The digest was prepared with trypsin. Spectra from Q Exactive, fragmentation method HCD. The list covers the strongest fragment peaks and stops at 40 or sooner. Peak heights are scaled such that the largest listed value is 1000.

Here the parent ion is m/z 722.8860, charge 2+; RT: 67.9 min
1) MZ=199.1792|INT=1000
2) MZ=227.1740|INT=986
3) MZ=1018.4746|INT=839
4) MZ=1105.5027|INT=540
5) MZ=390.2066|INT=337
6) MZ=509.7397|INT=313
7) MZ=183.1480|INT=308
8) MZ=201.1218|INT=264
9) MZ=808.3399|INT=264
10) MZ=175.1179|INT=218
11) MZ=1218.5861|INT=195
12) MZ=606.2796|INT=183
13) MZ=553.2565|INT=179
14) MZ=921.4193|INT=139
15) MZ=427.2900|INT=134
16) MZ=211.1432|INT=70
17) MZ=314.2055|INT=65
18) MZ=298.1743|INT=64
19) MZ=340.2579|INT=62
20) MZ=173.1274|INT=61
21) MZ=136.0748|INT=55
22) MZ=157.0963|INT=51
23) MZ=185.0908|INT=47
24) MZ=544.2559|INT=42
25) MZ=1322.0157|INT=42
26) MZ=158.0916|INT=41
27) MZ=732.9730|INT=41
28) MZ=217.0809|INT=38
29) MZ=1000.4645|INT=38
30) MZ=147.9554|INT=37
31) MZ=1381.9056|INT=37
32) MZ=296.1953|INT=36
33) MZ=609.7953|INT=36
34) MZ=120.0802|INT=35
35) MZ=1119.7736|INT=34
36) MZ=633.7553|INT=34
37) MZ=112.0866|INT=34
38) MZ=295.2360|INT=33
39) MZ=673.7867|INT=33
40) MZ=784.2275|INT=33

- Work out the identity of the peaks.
  175.12 [y1 +R] | 390.21 [y3 +TN] | 606.28 [y5 +TD] | 808.34 [y7 +SD] | 921.42 [y8 +I] | 1018.47 [y9 +P] | 509.74 [y9(2+)] | 1105.50 [y10 +S] | 553.26 [y10(2+)] | 1218.59 [y11 +I] | 609.80 [y11(2+)] | 227.17 [b2 +LL] | 340.26 [b3 +I] | 427.29 [b4 +S] | 158.09 [y1-NH3] | 1000.46 [y9-H2O] | 544.26 [y10-H2O(2+)] | 199.18 [a2] | 157.10 [internal SP-CO] | 173.13 [internal IS-CO] | 183.15 [internal PI-CO] | 185.09 [internal SP] | 201.12 [internal IS] | 211.14 [internal PI] | 217.08 [internal DT] | 296.20 [internal LIS-H2O] | 298.17 [internal ISP] | 314.21 [internal LIS] | 112.09 [Imm-R-NH3]

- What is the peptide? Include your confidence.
  1. LLISPISDTDTNR - 99%

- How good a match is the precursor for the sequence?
  +0.4 ppm, based on a calculated m/z of 722.8857.

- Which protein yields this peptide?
  BMA-IGCM-3, isoform a (bma-igcm-3, A0A0J9XZC7), residues 484 to 496.